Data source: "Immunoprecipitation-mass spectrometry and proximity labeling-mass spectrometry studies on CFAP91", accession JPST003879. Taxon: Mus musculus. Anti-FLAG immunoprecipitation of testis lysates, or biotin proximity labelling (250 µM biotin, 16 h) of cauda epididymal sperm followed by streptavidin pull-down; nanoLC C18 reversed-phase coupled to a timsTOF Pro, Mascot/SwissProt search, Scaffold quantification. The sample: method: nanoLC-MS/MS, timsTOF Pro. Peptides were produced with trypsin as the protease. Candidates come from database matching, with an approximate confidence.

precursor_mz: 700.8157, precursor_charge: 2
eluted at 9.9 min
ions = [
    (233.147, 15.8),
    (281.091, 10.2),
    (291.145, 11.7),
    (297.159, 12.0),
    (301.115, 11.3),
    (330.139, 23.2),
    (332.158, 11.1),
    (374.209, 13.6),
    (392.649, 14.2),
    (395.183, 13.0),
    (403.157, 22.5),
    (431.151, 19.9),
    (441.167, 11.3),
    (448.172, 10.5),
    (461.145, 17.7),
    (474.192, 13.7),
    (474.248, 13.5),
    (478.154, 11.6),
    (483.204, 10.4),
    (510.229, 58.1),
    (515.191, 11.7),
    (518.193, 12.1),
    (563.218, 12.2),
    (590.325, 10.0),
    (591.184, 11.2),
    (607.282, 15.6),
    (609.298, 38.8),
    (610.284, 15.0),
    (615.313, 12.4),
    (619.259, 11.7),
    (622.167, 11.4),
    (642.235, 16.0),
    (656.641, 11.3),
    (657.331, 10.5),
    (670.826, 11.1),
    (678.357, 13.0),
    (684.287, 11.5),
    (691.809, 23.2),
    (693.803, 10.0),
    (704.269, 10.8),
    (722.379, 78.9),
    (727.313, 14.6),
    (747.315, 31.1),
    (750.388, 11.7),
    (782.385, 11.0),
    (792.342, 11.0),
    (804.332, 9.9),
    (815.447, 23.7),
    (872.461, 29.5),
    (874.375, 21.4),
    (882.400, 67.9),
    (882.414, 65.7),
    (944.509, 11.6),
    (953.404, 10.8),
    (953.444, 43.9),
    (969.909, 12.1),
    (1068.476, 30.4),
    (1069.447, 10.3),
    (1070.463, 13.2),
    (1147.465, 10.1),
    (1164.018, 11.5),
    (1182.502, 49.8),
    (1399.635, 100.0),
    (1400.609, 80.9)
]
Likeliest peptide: AFNDAC(cam)LVYDGR, confident
Theoretical neutral mass: 1399.6190 Da; Precursor mass error: -1.6 ppm; Backbone bonds with an ion: 7 of 11
Peak assignments: 722.379 = y6 | 882.414 = y7 | 510.229 = y4 | 1182.502 = y10 | 953.444 = y8 | 609.298 = y5 | 1068.476 = y9 | 691.809 = parent-H2O++ | 330.139 = y3-NH3 | 874.375 = b8-NH3 | 431.151 = b4-NH3 | 461.145 = int(NDAC(cam)) | 301.115 = int(NDA) | 792.342 = b7